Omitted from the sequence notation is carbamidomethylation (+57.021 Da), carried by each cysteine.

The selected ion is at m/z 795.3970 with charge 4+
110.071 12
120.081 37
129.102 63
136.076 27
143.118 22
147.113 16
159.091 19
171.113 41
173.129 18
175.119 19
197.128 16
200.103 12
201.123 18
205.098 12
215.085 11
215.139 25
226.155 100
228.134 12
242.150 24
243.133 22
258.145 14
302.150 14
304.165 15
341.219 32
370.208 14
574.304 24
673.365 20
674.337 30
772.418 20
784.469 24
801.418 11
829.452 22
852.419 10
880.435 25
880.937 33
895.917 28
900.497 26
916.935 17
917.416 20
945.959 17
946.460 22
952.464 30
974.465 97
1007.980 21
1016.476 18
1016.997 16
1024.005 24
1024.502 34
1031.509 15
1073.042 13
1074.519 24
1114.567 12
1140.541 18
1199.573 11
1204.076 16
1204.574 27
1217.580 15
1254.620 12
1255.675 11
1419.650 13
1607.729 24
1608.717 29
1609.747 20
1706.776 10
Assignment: VAAQGFVVGAMTVGMGYSMYREFWAKPKP
Est. probability: 99%
Also possible: none in contention
Chemical formula: C147H220N36O37S3
Calculated mass: 3177.5602 Da
Precursor mass error: -0.4 ppm
Bond coverage: 14 of 28
Protein match: HIG1 domain family member 1A, mitochondrial (HIGD1A, Q9Y241)
Protein's organism: Homo sapiens
Measured neutral mass: 3177.559 Da
Residues the ladder does not order: V1-A2, G5-F6, G16-K26, P27-P29
Fragment annotation:
110.071 12 unknown
120.081 37 imm. F
129.102 63 unknown
136.076 27 imm. Y
143.118 22 a2
147.113 16 unknown
159.091 19 imm. W
171.113 41 b2
173.129 18 unknown
175.119 19 unknown
197.128 16 unknown
200.103 12 unknown
201.123 18 unknown
205.098 12 unknown
215.085 11 unknown
215.139 25 unknown
226.155 100 y2-H2O
228.134 12 int(VGA)
242.150 24 b3
243.133 22 unknown
258.145 14 int(TVG)
302.150 14 unknown
304.165 15 int(GFV)
341.219 32 y3
370.208 14 b4
574.304 24 b6
673.365 20 b7
674.337 30 unknown
772.418 20 unknown
784.469 24 unknown
801.418 11 unknown
829.452 22 b9
852.419 10 unknown
880.435 25 y14 2+
880.937 33 y14 2+ iso1
895.917 28 unknown
900.497 26 b10
916.935 17 unknown
917.416 20 unknown
945.959 17 y15 2+
946.460 22 y15 2+ iso1
952.464 30 unknown
974.465 97 y16 2+
1007.980 21 unknown
1016.476 18 unknown
1016.997 16 unknown
1024.005 24 y17 2+
1024.502 34 y17 2+ iso1
1031.509 15 unknown
1073.042 13 unknown
1074.519 24 y18 2+
1114.567 12 b12-H2O
1140.541 18 unknown
1199.573 11 unknown
1204.076 16 y21 2+
1204.574 27 y21 2+ iso1
1217.580 15 unknown
1254.620 12 unknown
1255.675 11 unknown
1419.650 13 unknown
1607.729 24 unknown
1608.717 29 unknown
1609.747 20 unknown
1706.776 10 unknown

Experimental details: Species: Homo sapiens. The fragments were produced by HCD.